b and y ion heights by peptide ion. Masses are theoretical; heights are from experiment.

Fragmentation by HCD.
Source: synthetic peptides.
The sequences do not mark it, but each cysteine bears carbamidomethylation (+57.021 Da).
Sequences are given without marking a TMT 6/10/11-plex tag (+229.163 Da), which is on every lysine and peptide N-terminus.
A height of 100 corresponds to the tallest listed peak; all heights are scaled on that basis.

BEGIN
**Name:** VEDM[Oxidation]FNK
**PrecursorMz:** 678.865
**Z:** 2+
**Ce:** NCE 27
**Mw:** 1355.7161
mass	Abundance [%]	ion
329.2386	29	b1+
376.2757	14	y1+
458.2812	29	b2+
573.3082	100	b3+
784.4225	43	y4+
END

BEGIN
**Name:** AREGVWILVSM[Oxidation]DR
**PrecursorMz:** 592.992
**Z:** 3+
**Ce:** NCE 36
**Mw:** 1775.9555
mass	Abundance [%]	ion
175.1190	89	y1+
229.1579	8	b2++
290.1459	8	y2+
293.6791	7	b3++
301.2073	2	b1+
322.1899	10	b4++
371.7241	13	b5++
437.1813	2	y3+
464.7637	66	b6++
521.3058	79	b7++
524.2133	19	y4+
577.8478	100	b8++
586.3510	1	b3+
623.2817	23	y5+
627.3820	51	b9++
643.3725	2	b4+
670.8980	22	b10++
736.3658	29	y6+
742.4409	17	b5+
744.4157	2	b11++
801.9292	9	b12++
849.4499	9	y7+
928.5202	24	b6+
1035.5292	3	y8+
1041.6042	17	b7+
1154.6884	10	b8+
1253.7567	2	b9+
END

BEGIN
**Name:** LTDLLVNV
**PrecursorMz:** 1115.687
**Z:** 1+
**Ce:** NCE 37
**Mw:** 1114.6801
mass	Abundance [%]	ion
343.2543	15	b1+
444.3019	7	b2+
559.3289	100	b3+
672.4130	46	b4+
785.4970	30	b5+
884.5654	7	b6+
998.6083	2	b7+
END

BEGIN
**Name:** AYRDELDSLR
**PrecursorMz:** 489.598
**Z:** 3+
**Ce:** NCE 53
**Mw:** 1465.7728
mass	Abundance [%]	ion
175.1190	100	y1+
288.2030	10	y2+
301.2073	62	b1+
310.6895	5	b3++
368.2030	24	b4++
375.2350	55	y3+
432.7243	20	b5++
464.2707	25	b2+
489.2663	4	b6++
490.2620	17	y4+
546.7798	11	b7++
603.3461	19	y5+
620.3718	3	b3+
732.3887	5	y6+
735.3987	2	b4+
847.4156	11	y7+
864.4413	3	b5+
END

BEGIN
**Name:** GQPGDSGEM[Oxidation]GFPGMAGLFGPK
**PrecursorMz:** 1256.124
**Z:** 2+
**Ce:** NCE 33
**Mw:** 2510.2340
mass	Abundance [%]	ion
287.1917	18	b1+
376.2757	22	y1+
415.2502	100	b2+
473.3285	66	y2+
512.3030	2	b3+
530.3500	100	y3+
569.3245	7	b4+
677.4184	52	y4+
684.3514	97	b5+
771.3834	10	b6+
790.5024	9	y5+
828.4049	4	b7+
847.5239	30	y6+
918.5610	22	y7+
957.4475	20	b8+
1049.0028	5	y19++
1104.4829	5	b9+
1106.6229	4	y9+
1161.5044	4	b10+
1203.6758	58	y10+
1308.5728	18	b11+
1350.7441	3	y11+
1407.7656	4	y12+
END

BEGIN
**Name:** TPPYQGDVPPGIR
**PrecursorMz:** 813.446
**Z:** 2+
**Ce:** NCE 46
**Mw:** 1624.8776
mass	Abundance [%]	ion
175.1190	58	y1+
288.2030	7	y2+
331.2179	44	b1+
345.2245	5	y3+
428.2707	3	b2+
442.2773	28	y4+
539.3300	88	y5+
638.3984	100	y6+
688.3867	8	b4+
753.4254	4	y7+
810.4468	11	y8+
816.4453	2	b5+
938.5054	10	y9+
988.4937	7	b7+
1101.5687	8	y10+
1198.6215	8	y11+
1295.6743	6	y12+
END

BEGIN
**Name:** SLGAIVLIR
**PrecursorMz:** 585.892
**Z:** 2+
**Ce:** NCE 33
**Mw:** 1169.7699
mass	Abundance [%]	ion
175.1190	100	y1+
558.3448	33	b4+
671.4290	33	b5+
770.4974	67	b6+
883.5814	33	b7+
END

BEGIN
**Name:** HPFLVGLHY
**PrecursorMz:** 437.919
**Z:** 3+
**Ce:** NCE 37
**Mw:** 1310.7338
mass	Abundance [%]	ion
182.0812	2	y1+
184.1182	5	b1++
232.6446	5	b2++
245.1264	9	y4++
306.1788	17	b3++
319.1401	43	y2+
362.7208	11	b4++
367.2291	100	b1+
432.2242	3	y3+
440.7657	1	b6++
464.2819	4	b2+
489.2456	9	y4+
588.3140	7	y5+
611.3503	22	b3+
701.3981	5	y6+
724.4344	8	b4+
823.5027	2	b5+
848.4665	4	y7+
880.5242	9	b6+
END